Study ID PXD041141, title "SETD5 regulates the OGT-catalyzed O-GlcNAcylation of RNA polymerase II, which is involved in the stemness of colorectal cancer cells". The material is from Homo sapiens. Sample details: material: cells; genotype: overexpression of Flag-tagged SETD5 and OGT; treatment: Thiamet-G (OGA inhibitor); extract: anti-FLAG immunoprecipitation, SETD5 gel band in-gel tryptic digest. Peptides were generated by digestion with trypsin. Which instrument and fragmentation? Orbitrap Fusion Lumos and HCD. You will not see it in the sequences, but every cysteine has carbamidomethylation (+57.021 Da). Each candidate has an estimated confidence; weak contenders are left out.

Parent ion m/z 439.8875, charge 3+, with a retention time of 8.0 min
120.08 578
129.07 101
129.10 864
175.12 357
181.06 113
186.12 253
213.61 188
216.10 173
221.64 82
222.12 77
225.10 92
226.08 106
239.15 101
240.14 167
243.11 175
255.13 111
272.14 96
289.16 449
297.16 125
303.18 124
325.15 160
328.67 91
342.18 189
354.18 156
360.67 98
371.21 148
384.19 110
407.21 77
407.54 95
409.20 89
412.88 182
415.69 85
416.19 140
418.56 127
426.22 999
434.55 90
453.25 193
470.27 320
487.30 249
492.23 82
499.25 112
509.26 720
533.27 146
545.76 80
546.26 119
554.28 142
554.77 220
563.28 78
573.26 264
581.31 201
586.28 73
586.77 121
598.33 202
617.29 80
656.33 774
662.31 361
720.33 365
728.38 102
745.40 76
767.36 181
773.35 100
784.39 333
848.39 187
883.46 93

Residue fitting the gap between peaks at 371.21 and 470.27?
The distance between the peaks is 99.06, which fits the residue mass of valine (V), 99.07.

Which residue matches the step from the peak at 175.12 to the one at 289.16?
Delta = 114.04; match: asparagine (N) (residue mass 114.04).

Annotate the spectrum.
m/z 120.08: immonium F
m/z 175.12: y(1)
m/z 213.61: y(3)++
m/z 239.15: b(2)-H2O
m/z 240.14: b(2)-NH3
m/z 243.11: int QN
m/z 272.14: y(2)-NH3
m/z 289.16: y(2)
m/z 328.67: y(5)-CH4SO++
m/z 342.18: int QNV
m/z 354.18: b(3)-NH3
m/z 360.67: y(5)++
m/z 371.21: b(3)
m/z 409.20: y(3)-NH3
m/z 416.19: y(6)-NH3++
m/z 418.56: precursor-CH4SO+++
m/z 426.22: y(3)
m/z 453.25: b(4)-NH3
m/z 470.27: b(4)
m/z 509.26: y(4)-CH4SO
m/z 573.26: y(4)
m/z 581.31: b(5)-NH3
m/z 586.77: y(9)-NH3++
m/z 598.33: b(5)
m/z 656.33: y(5)-CH4SO
m/z 720.33: y(5)
m/z 728.38: b(6)-NH3
m/z 745.40: b(6)
m/z 784.39: y(6)-CH4SO
m/z 848.39: y(6)
m/z 883.46: y(7)-CH4SO

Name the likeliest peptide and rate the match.
- KQNVQFM(+15.99)HNR [very strong]